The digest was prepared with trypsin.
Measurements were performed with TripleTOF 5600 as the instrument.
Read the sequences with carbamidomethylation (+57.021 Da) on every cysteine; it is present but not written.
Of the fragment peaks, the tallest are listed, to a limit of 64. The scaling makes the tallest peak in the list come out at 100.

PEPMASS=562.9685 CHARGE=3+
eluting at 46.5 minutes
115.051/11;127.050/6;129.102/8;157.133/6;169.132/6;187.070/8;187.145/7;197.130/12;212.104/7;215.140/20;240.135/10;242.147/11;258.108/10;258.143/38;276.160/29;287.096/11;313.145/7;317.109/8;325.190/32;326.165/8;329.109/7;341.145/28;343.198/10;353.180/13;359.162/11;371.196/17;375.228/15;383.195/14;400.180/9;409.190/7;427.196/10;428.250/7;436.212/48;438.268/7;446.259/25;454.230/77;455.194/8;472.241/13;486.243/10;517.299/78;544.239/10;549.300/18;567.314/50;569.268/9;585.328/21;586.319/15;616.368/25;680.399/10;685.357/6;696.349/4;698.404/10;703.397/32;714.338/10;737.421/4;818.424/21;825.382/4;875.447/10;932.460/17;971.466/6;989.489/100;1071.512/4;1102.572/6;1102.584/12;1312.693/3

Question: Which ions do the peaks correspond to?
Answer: y2 (276.160) | y3 (375.228) | y4 (446.259) | y5 (517.299) | y6 (616.368) | y7 (703.397) | y8 (818.424) | y9 (875.447) | y10 (932.460) | y11 (989.489) | y12 (1102.572) | b2 (187.070) | b3 (258.108) | b4 (371.196) | b5 (472.241) | b6 (585.328) | b7 (698.404) | b12 (1071.512) | b15 (1312.693) | y1-H2O (129.102) | y2-H2O (258.143) | y4-H2O (428.250) | y7-H2O++ (343.198) | y11-H2O (971.466) | y11-H2O++ (486.243) | b4-H2O (353.180) | b5-H2O (454.230) | b6-H2O (567.314) | b7-H2O (680.399) | b8-H2O (737.421) | internal GG (115.051) | internal IT-CO (187.145) | internal IT-H2O (197.130) | internal IT (215.140) | internal GGGD (287.096) | internal GGDS (317.109)

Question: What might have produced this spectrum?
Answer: EGAITIIGGGDSVAAVEK, 99%

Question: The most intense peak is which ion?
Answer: The peak at m/z 989.489 is y11: the last 11 residues (GGGDSVAAVEK), charge 1+.

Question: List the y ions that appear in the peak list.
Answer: y2, y3, y4, y5, y6, y7, y8, y9, y10, y11 and y12.

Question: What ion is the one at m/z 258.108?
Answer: m/z 258.108 is labelled b3, which refers to the first 3 residues (EGA), charge 1+.